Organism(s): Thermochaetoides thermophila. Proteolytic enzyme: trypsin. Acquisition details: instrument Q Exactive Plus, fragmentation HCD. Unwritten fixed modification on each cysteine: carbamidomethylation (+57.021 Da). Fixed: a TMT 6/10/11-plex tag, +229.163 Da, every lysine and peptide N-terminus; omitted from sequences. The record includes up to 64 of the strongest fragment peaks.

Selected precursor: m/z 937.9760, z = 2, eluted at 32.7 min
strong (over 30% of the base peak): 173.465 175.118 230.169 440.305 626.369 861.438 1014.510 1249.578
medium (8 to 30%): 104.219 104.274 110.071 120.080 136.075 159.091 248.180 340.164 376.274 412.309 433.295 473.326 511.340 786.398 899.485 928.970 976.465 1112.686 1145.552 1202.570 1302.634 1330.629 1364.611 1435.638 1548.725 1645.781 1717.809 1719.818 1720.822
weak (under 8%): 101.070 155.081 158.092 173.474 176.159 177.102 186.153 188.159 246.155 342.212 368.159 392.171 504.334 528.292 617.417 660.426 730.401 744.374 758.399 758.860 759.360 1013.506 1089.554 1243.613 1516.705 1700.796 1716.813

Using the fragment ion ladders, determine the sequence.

The precursor at m/z 937.9760 with charge 2+ has a neutral mass of 1873.937 Da.

y ladder, read from the C-terminal end, beginning with water plus a proton (19.018):
y1 175.118: +156.100 = R
y2 246.155: +71.037 = A
y ion 730.401: +484.246 = a gap that this step does not resolve
y ion 861.438: +131.037 = M
y ion 976.465: +115.027 = D
y ion 1089.554: +113.089 = L/I
y ion 1249.578: +160.024 = C(+57.02)
y ion 1364.611: +115.033 = D
y ion 1435.638: +71.027 = A
y ion 1548.725: +113.087 = L/I
From the final y ion to the whole peptide (MH+): 326.22 = P with the terminal +229.16

b ladder, starting at 1.007 for a proton, read from the N-terminus:
b2 440.305: +439.298 = a gap that fits L/I + P, after taking off the terminal +229.16 (order open)
b3 511.340: +71.035 = A
b4 626.369: +115.029 = D
b5 786.398: +160.029 = C(+57.02)
b6 899.485: +113.087 = L/I
b7 1014.510: +115.025 = D
b8 1145.552: +131.042 = M
b9 1202.570: +57.018 = G
b10 1330.629: +128.059 = Q
b11 1516.705: +186.076 = W
Remaining mass between the last b ion and MH+ - H2O: 340.23 = a gap that this step does not resolve

Between the cleavages of b 1516.705 and y 246.155, by the precursor mass: 113.09 = L/I

PLADCIDMGQWLAR, calculated mass 1873.938 Da, is the peptide that was matched. The ladders do not distinguish L from I.

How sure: 0.99
Peak labels: intact tag at 230.17, y7 at 861.44, b7 at 1014.51, y10 at 1249.58, b4 at 626.37, y1 at 175.12, b2 at 440.31, b10 at 1330.63, Imm-W at 159.09, y11 at 1364.61, y12 at 1435.64, b5 at 786.40, b3 at 511.34, b8 at 1145.55, y8 at 976.47, b6 at 899.49, a2 at 412.31, parent-H2O²⁺ at 928.97, y13 at 1548.73, b9 at 1202.57, a10 at 1302.63, y9 at 1089.55, b11 at 1516.71, a5 at 758.40, y6 at 730.40, Imm-Q at 101.07, y2 at 246.16, y1-NH3 at 158.09, y4-NH3 at 528.29, y3-NH3 at 342.21